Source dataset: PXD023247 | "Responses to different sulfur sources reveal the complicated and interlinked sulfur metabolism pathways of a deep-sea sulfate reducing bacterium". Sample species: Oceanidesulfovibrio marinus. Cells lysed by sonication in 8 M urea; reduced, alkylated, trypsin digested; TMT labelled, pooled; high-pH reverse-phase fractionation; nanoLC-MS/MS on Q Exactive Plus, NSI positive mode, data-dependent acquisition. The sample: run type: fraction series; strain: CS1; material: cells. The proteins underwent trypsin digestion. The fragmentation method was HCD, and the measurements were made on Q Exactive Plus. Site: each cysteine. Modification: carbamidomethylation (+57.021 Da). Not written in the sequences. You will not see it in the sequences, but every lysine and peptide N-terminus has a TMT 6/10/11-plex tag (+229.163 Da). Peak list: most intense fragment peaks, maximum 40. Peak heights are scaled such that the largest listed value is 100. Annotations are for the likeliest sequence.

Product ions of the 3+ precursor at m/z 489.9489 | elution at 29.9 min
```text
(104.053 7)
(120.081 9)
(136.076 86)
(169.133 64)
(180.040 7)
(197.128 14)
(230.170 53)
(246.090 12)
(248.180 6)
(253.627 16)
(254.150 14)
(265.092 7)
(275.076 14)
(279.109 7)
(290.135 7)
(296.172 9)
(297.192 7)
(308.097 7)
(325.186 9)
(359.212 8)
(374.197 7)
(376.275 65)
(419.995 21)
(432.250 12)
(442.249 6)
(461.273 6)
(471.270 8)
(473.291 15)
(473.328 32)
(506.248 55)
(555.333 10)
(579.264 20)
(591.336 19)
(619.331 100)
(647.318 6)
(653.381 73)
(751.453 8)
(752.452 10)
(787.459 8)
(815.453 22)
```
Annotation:
y1 +K 376.275
y3 +YN 653.381
y4 +V 752.452
b1 +E 359.212
b2 +M(ox) 506.248
b3 +L 619.331
b5 +PV 815.453
y2-NH3 473.291
b2-CH4SO 442.249
b3-CH4SO 555.333
b5-CH4SO 751.453
a3 591.336
a5 787.459
internal PV-CO 169.133
internal PV 197.128
Imm-M 104.053
Imm-Y 136.076
tag ion 230.170
Sequences that fit: {"EM(ox)LPVYNK": "99%"}
Formula: C61[13C]8H112N12[15N]2O18S; Theoretical neutral mass: 1466.8209 Da; Precursor mass error: +2.7 ppm; Intensity explained: 72%; Bonds covered: 6 of 7; From protein: UTP--glucose-1-phosphate uridylyltransferase (galU, A0A6P1ZF85); Order taken from the database: Y6-N7